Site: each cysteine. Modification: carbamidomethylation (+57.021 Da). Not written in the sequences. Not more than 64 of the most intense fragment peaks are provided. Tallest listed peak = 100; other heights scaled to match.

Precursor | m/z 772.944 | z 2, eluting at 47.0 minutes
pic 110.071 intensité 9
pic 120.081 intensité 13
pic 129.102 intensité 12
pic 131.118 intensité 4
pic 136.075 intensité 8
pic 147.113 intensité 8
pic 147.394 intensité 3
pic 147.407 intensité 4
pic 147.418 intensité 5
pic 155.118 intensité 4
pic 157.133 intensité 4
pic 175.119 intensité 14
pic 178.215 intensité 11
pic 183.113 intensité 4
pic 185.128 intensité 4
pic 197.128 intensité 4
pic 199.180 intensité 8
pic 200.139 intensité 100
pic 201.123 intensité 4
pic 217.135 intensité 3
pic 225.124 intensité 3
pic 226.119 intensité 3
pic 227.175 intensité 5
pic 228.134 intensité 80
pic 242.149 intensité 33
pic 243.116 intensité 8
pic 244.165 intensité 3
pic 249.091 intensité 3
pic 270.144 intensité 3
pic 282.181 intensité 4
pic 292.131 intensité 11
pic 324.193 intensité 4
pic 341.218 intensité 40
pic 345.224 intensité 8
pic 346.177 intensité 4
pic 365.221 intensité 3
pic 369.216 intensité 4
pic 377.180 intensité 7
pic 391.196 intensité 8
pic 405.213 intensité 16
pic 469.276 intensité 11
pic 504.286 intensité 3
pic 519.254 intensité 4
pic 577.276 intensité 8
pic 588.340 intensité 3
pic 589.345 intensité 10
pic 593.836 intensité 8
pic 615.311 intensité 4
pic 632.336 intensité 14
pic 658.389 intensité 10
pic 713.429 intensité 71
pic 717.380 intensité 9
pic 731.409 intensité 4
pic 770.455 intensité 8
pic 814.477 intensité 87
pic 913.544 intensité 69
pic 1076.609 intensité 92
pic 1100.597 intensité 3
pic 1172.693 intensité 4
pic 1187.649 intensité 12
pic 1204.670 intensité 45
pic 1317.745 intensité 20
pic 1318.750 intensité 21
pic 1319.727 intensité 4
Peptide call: NILQYVTPTAVGIR
Confidence in the match: very strong
Modifications: none
Theoretical neutral mass: 1543.8722 Da
Share of listed intensity explained: 81%
Cleavages seen: 8 of 13
Termini: one end was not made by the enzyme
Order taken from the database: N1-I2, P8-V11, G12-I13
Ion assignments: 136.08 imm(Y) | 175.12 y1 | 183.11 int(VT-H2O) | 199.18 int(IL-CO) | 200.14 a2 | 201.12 int(VT) | 227.18 int(IL) | 228.13 b2 | 242.15 int(LQ) | 270.14 int(PTA) | 292.13 int(QY) | 324.19 b3-NH3 | 341.22 b3 | 345.22 y3 | 369.22 int(PTAV) | 391.20 int(QYV) | 405.21 int(LQY) | 469.28 b4 | 504.29 int(LQYV) | 593.84 y11-H2O²⁺ | 615.31 b5-NH3 | 632.34 b5 | 713.43 y7 | 731.41 b6 | 814.48 y8 | 913.54 y9 | 1076.61 y10 | 1187.65 y11-NH3 | 1204.67 y11 | 1317.75 y12 | 1318.75 y12 13C

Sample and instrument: Sample conditions: run type: standard; material: synthetic tryptic peptide pool. The spectra come from Orbitrap Fusion ETD, and fragmentation was by HCD. Sample: chemically synthesised peptides.